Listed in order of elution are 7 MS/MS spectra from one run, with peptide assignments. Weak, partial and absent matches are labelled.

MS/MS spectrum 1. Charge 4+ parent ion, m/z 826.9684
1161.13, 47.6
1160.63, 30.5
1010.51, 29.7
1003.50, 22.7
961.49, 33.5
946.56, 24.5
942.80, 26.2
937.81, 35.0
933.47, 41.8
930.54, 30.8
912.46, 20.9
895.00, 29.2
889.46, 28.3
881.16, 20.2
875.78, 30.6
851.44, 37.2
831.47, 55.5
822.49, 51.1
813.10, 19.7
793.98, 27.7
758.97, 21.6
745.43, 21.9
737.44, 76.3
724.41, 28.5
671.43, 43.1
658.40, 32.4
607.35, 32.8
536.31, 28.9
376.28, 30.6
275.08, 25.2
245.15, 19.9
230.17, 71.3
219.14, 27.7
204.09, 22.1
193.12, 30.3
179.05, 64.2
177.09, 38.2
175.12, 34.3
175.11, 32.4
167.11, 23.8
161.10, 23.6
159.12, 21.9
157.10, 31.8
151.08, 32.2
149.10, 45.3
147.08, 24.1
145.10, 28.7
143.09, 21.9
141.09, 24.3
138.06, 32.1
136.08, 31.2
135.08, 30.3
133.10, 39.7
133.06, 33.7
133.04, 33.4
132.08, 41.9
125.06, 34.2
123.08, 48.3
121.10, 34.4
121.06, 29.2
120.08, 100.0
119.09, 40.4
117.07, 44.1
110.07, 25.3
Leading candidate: [TMT6plex]-K[TMT6plex]GTITIQDTGIGMTQEELVSNLGTIAR [0.90]
Ions assigned: 175.12: y1; 230.17: whole tag; 658.40: b8^2; 737.44: b10^2; 793.98: b11^2; 822.49: b12^2; 831.47: y8; 930.54: y9

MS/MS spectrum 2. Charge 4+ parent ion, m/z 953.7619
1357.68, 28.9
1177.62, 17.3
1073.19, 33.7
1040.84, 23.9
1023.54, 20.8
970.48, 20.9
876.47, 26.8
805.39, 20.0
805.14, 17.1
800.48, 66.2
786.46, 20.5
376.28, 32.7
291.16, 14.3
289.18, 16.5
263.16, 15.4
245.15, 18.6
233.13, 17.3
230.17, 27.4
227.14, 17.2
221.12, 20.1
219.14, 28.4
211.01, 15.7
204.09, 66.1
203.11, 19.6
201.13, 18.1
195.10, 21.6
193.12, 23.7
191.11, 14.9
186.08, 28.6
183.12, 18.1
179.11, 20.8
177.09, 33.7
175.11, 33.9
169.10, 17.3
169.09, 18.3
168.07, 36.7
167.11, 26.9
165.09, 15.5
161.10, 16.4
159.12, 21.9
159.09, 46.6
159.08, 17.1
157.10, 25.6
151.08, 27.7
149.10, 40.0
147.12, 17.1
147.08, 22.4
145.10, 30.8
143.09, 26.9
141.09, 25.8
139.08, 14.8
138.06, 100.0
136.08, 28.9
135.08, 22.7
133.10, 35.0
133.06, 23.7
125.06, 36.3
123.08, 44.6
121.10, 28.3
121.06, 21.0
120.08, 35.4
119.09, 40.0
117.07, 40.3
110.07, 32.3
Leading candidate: [TMT6plex]-EVDEQMLNVQNK[TMT6plex]NSSYFVEWIPNNVK[TMT6plex] [0.60]
Ions assigned: 120.08: F immonium; 136.08: Y immonium; 159.09: W immonium; 230.17: whole tag; 376.28: y1; 800.48: y5

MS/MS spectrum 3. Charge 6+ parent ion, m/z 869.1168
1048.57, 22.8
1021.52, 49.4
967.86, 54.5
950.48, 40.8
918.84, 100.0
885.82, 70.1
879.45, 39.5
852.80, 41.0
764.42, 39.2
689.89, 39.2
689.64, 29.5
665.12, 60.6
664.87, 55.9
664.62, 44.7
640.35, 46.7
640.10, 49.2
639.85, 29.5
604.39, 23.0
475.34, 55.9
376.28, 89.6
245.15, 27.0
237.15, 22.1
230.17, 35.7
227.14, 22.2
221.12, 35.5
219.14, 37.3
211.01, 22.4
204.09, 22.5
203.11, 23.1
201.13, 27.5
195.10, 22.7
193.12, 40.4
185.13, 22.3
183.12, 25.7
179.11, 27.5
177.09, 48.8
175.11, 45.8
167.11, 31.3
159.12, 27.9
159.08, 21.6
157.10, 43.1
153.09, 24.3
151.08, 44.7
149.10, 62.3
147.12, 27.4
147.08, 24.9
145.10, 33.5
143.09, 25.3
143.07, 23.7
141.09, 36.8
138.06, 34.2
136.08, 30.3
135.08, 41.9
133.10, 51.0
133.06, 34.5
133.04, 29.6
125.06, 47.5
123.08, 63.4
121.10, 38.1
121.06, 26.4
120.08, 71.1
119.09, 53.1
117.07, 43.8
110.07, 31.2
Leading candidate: [TMT6plex]-MIK[TMT6plex]PFFHSLC[Carbamidomethyl]DK[TMT6plex]YSNVVFLEVDVDDC[Carbamidomethyl]QDVAADC[Carbamidomethyl]EVK[TMT6plex] [0.90]
Ions assigned: 110.07: H immonium; 120.08: F immonium; 133.04: C(cam) immonium; 136.08: Y immonium; 230.17: whole tag; 376.28: y1; 475.34: y2; 604.39: y3; 764.42: y4; 852.80: b15^3; 879.45: y5; 885.82: b16^3; 918.84: b17^3; 950.48: y6; 967.86: b18^3; 1021.52: y7; 1048.57: b20^3

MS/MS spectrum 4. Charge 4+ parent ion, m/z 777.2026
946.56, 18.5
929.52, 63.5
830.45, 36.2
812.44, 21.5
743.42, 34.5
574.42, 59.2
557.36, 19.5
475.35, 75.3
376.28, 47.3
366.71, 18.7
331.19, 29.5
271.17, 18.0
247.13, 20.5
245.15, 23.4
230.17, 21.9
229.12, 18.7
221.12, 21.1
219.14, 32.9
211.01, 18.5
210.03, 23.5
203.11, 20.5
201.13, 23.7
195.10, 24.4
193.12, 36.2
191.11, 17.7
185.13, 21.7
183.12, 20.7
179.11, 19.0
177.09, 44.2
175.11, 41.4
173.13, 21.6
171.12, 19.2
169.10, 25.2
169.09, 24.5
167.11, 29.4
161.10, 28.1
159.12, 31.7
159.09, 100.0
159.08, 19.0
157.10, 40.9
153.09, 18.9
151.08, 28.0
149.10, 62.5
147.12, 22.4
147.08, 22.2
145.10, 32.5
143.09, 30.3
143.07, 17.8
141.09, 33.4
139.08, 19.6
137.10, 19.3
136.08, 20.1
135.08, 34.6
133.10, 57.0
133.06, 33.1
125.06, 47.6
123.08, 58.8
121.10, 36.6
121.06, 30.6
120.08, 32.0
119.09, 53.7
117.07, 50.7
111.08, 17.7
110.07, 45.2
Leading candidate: [TMT6plex]-EVVADSVWVDVK[TMT6plex]DSC[Carbamidomethyl]IGTLVVK[TMT6plex] [0.90]
Ions assigned: 159.09: W immonium; 376.28: y1; 475.35: y2; 557.36: b3; 574.42: y3; 743.42: b5; 812.44: b6-H2O; 830.45: b6; 929.52: b7; 946.56: y13^2

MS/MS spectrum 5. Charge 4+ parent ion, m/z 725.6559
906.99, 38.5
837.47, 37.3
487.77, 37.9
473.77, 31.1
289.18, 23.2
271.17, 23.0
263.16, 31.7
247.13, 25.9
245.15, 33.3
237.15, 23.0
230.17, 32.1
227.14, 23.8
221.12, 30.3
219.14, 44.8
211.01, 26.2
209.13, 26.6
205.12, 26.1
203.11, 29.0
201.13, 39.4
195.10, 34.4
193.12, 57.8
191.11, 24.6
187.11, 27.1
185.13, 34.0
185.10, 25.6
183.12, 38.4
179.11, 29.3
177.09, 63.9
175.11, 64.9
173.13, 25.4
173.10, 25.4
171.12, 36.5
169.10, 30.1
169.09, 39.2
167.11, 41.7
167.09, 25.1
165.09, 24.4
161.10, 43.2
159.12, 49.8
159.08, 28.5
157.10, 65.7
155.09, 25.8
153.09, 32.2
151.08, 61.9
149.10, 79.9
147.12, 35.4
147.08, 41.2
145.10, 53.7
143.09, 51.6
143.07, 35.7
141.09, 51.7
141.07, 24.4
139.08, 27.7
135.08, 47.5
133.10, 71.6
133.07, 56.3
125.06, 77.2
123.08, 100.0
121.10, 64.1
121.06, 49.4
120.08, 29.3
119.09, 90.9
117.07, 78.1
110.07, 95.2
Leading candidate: [TMT6plex]-VLHEEHIELLMEEFEFLK[TMT6plex]R [0.60]
Ions assigned: 110.07: H immonium; 120.08: F immonium; 230.17: whole tag; 487.77: b6^2; 837.47: b5; 906.99: y12^2

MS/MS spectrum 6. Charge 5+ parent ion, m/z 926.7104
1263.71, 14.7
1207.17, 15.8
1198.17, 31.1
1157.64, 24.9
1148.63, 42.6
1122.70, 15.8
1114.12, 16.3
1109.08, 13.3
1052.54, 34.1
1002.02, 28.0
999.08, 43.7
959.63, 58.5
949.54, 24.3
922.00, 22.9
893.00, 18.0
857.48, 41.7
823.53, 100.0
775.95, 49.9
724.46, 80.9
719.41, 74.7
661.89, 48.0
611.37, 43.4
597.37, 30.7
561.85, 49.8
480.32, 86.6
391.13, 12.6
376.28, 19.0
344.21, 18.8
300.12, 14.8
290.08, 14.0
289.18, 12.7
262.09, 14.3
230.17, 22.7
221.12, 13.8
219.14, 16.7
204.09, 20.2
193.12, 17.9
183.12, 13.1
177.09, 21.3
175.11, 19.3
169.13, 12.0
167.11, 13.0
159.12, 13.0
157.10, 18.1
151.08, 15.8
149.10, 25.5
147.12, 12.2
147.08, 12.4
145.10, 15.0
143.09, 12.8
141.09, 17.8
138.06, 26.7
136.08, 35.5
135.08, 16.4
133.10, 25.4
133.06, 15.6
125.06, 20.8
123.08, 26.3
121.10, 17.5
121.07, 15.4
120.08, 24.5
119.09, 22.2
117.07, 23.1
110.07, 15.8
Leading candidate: [TMT6plex]-NPLGLVPVLENSQGHLVTESVITC[Carbamidomethyl]EYLDEAYPEK[TMT6plex]K[TMT6plex] [0.99]
Ions assigned: 110.07: H immonium; 136.08: Y immonium; 230.17: whole tag; 262.09: int. TC[Carbamidomethyl]; 290.08: int. C[Carbamidomethyl]E; 344.21: b1; 376.28: y1; 391.13: int. TC[Carbamidomethyl]E; 480.32: y4^2; 561.85: y5^2; 597.37: y6^2; 611.37: b4; 661.89: y7^2; 719.41: y8^2; 724.46: b5; 775.95: y9^2; 823.53: b6; 857.48: y10^2; 893.00: b15^2; 922.00: y11^2; 949.54: b16^2; 959.63: y4; 999.08: b17^2; 1002.02: y12^2; 1052.54: y13^2; 1109.08: y14^2; 1114.12: b19^2; 1122.70: y5; 1148.63: b20-H2O^2; 1157.64: b20^2; 1198.17: b21-H2O^2; 1207.17: b21^2; 1263.71: b22^2

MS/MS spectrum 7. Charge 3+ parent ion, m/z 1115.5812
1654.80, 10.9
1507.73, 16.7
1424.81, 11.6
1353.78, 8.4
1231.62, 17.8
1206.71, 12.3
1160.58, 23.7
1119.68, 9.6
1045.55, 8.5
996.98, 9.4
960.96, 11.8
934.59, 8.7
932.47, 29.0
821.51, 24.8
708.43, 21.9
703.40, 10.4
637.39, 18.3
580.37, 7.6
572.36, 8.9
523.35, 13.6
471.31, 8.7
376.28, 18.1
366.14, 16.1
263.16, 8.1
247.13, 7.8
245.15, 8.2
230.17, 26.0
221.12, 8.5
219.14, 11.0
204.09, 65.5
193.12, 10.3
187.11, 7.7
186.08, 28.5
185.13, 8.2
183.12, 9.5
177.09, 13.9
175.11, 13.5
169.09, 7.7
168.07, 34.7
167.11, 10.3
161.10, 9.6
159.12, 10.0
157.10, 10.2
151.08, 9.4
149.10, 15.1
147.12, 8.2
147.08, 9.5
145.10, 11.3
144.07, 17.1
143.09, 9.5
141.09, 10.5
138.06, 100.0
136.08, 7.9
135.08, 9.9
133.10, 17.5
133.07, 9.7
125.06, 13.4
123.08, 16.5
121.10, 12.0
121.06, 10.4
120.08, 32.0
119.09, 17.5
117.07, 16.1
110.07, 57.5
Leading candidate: [TMT6plex]-AGLTMNDIDAFEFHEAFSGQILANFK[TMT6plex] [0.99]
Ions assigned: 110.07: H immonium; 120.08: F immonium; 230.17: whole tag; 376.28: y1; 471.31: b3; 523.35: y2; 572.36: b4; 637.39: y3; 703.40: b5; 708.43: y4; 821.51: y5; 932.47: b7; 934.59: y6; 960.96: b15^2; 1045.55: b8; 1119.68: y8; 1160.58: b9; 1206.71: y9; 1231.62: b10; 1353.78: y10; 1424.81: y11; 1507.73: b12; 1654.80: b13

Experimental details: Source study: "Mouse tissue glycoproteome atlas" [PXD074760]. The sample analysed here came from Mus musculus. Experimental condition: strain: C57BL/6N; material: small intestine; extract: glycopeptide enriched (ZIC-HILIC); sex: 5 male and 5 female mice plus pooled reference in one TMT set. Digestion protease: trypsin. Spectra were acquired by HCD fragmentation; the instrument was Orbitrap Exploris 240.